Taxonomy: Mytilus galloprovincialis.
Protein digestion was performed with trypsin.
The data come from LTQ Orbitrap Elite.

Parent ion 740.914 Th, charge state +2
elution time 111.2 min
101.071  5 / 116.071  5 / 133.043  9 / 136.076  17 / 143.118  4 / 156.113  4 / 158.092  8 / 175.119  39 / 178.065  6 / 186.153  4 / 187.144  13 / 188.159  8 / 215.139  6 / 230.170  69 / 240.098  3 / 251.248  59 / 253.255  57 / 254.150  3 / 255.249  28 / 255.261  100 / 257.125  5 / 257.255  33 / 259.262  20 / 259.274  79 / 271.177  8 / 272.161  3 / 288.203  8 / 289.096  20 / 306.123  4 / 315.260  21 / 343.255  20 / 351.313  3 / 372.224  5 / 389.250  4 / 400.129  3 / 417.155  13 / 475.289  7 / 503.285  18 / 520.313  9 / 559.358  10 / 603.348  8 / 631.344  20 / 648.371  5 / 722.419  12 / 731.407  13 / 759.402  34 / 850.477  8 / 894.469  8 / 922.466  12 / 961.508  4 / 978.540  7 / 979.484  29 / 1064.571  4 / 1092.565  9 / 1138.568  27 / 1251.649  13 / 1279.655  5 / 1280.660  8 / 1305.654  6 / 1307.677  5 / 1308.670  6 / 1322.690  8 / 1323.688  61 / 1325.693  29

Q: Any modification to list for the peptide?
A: Yes: a TMT 6/10/11-plex tag on the N-terminus and carbamidomethylation on C2.

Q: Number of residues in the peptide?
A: Residues: 10.

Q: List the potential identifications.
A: [TMT6plex]-LC[Carbamidomethyl]QQYGLTLR - very strong

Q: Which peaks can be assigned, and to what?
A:
230.170 → tag ion
175.119 → y1
759.402 → b4
979.484 → b6
1138.568 → y9
315.260 → a1
631.344 → b3
343.255 → b1
503.285 → b2
136.076 → imm. Y
731.407 → a4
417.155 → int C[Carbamidomethyl]QQ
922.466 → b5
722.419 → y6
559.358 → y5
1092.565 → b7
133.043 → imm. C(cam)
894.469 → a5
271.177 → y2-NH3
603.348 → a3
288.203 → y2
850.477 → y7
158.092 → y1-NH3
475.289 → a2
978.540 → y8
101.071 → imm. Q
372.224 → y3-NH3
389.250 → y3
961.508 → y8-NH3
1064.571 → a7
254.150 → int GLT-H2O
272.161 → int GLT

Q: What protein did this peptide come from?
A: Actinin alpha (MGAL_10B074205, A0A8B6H3U1), residues 388 to 397.

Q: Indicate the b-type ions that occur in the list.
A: b1, b2, b3, b4, b5, b6 and b7.

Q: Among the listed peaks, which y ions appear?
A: y1, y2, y3, y5, y6, y7, y8 and y9.

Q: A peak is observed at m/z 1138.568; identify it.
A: The m/z 1138.568 peak is y9, meaning the last 9 residues (CQQYGLTLR), charge 1+.